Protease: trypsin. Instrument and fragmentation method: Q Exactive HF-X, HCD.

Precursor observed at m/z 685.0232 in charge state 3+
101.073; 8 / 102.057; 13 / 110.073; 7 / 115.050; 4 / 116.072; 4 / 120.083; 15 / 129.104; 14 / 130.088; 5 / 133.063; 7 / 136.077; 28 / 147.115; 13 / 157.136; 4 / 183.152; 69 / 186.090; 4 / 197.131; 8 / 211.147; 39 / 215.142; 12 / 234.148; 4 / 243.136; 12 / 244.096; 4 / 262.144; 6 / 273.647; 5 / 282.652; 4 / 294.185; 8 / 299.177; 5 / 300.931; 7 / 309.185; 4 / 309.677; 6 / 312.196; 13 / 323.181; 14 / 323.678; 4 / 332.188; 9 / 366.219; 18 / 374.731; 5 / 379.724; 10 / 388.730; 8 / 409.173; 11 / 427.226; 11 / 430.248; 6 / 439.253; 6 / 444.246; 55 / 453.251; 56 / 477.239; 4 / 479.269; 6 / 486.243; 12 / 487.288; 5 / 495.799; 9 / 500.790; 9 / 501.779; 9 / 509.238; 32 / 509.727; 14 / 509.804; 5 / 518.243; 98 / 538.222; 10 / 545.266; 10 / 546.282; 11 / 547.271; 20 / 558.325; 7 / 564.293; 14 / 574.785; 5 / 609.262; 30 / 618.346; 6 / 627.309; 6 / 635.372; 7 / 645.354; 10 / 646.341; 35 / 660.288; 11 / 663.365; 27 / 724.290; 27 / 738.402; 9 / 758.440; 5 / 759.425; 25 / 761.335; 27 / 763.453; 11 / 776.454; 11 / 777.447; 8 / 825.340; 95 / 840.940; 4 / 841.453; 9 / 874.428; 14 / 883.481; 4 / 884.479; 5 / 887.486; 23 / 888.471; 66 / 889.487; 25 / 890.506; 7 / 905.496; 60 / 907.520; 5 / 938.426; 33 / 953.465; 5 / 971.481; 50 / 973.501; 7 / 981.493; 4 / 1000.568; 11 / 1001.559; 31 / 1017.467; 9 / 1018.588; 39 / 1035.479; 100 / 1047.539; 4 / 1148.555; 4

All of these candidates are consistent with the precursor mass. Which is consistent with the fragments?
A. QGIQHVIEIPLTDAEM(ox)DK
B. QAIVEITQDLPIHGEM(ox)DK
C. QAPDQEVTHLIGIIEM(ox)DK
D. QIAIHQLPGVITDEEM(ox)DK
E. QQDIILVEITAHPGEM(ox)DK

A (QGIQHVIEIPLTDAEM(ox)DK).

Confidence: near certain, 99%
Peaks accounted for: 101.073 a1, 102.057 immonium E, 110.073 immonium H, 129.104 y1-H2O, 130.088 y1-NH3, 147.115 y1, 183.152 internal IP-CO, 186.090 b2, 197.131 internal LT-H2O, 211.147 internal IP, 215.142 internal LT, 243.136 internal IE, 262.144 y2, 273.647 b5-H2O 2+, 282.652 b5 2+, 294.185 internal PLT-H2O, 299.177 b3, 312.196 internal PLT, 323.181 b6-H2O 2+, 332.188 b6 2+, 379.724 b7-H2O 2+, 388.730 b7 2+, 427.226 internal PLTD, 444.246 b8-H2O 2+, 453.251 b8 2+, 479.269 internal HVIE, 486.243 y9-CH4SO 2+, 500.790 b9-H2O 2+, 509.238 y9-H2O 2+, 509.727 y9-NH3 2+, 518.243 y9 2+, 538.222 y4, 545.266 y5-CH4SO, 546.282 b5-H2O, 547.271 b5-NH3, 558.325 b10 2+, 564.293 b5, 574.785 y10 2+, 609.262 y5, 627.309 internal PLTDAE, 635.372 a6, 645.354 b6-H2O, 646.341 b6-NH3, 660.288 y6-CH4SO, 663.365 b6, 724.290 y6, 758.440 b7-H2O, 759.425 b7-NH3, 761.335 y7-CH4SO, 776.454 b7, 825.340 y7, 874.428 y8-CH4SO, 887.486 b8-H2O, 888.471 b8-NH3, 905.496 b8, 938.426 y8, 971.481 y9-CH4SO, 1000.568 b9-H2O, 1001.559 b9-NH3, 1017.467 y9-H2O, 1018.588 b9, 1035.479 y9, 1148.555 y10